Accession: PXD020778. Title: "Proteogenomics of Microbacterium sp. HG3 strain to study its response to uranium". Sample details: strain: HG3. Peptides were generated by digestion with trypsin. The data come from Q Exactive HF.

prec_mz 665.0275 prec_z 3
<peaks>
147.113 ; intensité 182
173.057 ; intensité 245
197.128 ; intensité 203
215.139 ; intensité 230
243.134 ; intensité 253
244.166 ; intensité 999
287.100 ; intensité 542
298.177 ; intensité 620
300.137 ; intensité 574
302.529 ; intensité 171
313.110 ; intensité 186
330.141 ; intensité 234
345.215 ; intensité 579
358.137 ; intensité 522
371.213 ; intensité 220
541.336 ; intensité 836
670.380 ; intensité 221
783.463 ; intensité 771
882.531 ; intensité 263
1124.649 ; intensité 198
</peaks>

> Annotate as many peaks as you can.
y1+ = 147.113; b2+ = 173.057; PV internal = 197.128; IE-CO internal = 215.139; IE internal = 243.134; y2+ = 244.166; b3+ = 287.100; PVT internal = 298.177; APM internal = 300.137; a4+ = 330.141; y3+ = 345.215; b4+ = 358.137; y5+ = 541.336; y6+ = 670.380; y7+ = 783.463; y8+ = 882.531

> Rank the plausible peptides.
  GDNAPMAVIELVLEPVTPK | 99%

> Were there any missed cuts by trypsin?
No, none.